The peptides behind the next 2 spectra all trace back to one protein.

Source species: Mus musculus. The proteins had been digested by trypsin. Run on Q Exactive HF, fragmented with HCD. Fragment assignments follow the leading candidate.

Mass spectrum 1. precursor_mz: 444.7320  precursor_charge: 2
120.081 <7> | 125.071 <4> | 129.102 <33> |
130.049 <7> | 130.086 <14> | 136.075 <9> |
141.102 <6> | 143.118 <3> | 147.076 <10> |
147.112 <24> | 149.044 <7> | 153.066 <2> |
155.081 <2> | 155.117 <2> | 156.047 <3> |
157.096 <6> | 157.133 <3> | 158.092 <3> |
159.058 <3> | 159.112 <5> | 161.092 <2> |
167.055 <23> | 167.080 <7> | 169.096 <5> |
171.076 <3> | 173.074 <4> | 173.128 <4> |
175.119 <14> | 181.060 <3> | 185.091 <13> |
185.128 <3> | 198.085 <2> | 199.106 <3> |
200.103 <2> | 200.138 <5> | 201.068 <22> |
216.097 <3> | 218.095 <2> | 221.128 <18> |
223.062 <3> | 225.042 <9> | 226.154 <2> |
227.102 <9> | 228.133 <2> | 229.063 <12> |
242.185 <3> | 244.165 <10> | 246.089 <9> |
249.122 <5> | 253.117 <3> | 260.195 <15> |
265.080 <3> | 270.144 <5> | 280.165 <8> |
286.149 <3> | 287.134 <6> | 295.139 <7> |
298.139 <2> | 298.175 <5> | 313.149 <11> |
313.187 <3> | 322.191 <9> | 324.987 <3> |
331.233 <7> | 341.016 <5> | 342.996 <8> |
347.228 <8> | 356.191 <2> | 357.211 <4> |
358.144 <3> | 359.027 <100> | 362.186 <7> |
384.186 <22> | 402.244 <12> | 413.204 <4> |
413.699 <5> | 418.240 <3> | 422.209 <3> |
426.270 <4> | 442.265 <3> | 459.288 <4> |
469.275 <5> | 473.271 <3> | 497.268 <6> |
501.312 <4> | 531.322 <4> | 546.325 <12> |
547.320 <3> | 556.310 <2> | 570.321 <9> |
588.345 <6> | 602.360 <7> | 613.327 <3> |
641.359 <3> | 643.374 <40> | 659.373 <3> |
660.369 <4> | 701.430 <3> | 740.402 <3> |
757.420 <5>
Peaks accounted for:
| m/z | ion |
|---|---|
| 147.11 | y1 +K |
| 260.20 | y2 +L |
| 331.23 | y3 +A |
| 459.29 | y4 +Q |
| 546.33 | y5 +S |
| 643.37 | y6 +P |
| 322.19 | y6(2+) |
| 757.42 | y7 +N |
| 246.09 | b2 +MN |
| 129.10 | y1-18 |
| 130.09 | y1-17 |
| 242.19 | y2-18 |
| 442.27 | y4-17 |
| 313.19 | y6-18(2+) |
| 229.06 | b2-17 |
| 218.10 | a2 |
| 287.13 | SQA internal |
| 295.14 | PSQ-18 internal |
| 313.15 | PSQ internal |
| 384.19 | PSQA internal |
| 497.27 | PSQAL internal |
Potential peptides:
  MNPSQALK (prob. 0.99)
Apparently also in the isolation window: STVALTAAR, charge 2, m/z 445.26; its peaks: y1 175.12, y4 418.24, y5 531.32, y6 602.36, y7 701.43

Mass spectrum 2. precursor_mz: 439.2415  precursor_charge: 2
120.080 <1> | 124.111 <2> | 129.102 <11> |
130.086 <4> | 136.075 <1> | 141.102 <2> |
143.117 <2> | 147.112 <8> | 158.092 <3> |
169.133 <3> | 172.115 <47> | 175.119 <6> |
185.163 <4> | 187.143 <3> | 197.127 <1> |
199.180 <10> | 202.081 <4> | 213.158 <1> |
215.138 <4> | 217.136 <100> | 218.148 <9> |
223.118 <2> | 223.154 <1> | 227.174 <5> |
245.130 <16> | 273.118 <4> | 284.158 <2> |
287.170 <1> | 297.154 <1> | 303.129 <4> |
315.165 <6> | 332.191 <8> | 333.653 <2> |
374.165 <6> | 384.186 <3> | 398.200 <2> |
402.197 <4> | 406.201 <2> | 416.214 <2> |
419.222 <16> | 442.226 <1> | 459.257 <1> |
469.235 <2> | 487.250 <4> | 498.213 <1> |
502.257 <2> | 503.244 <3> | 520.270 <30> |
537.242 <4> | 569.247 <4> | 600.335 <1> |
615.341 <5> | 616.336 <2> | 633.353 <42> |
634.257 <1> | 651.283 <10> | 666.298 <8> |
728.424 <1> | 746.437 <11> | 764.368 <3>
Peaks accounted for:
| m/z | ion |
|---|---|
| 147.11 | y1 +K |
| 218.15 | y2 +A |
| 332.19 | y3 +N |
| 419.22 | y4 +S |
| 520.27 | y5 +T |
| 633.35 | y6 +L |
| 746.44 | y7 +L |
| 245.13 | b2 +ML |
| 459.26 | b4 +LT |
| 129.10 | y1-18 |
| 130.09 | y1-17 |
| 315.17 | y3-17 |
| 402.20 | y4-17 |
| 502.26 | y5-18 |
| 503.24 | y5-17 |
| 615.34 | y6-18 |
| 728.42 | y7-18 |
| 217.14 | a2 |
| 187.14 | LT-28 internal |
| 197.13 | LT-18 internal |
| 202.08 | SN internal |
| 215.14 | LT internal |
| 273.12 | SNA internal |
| 303.13 | TSN internal |
| 374.17 | TSNA internal |
| 416.21 | LTSN internal |
Potential peptides:
  MLLTSNAK (prob. 0.99)
Apparently also in the isolation window: ILNMSSGR, charge 2, m/z 439.23; its peaks: y1 175.12, b2 227.17, y4 406.20, y5 537.24, y6 651.28, y7 764.37

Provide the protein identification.
Integrator complex subunit 2 (Ints2, Q80UK8).

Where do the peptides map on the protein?
MNPSQALK (249-256), MLLTSNAK (736-743).

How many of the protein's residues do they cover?
1% (16 of 1198 residues).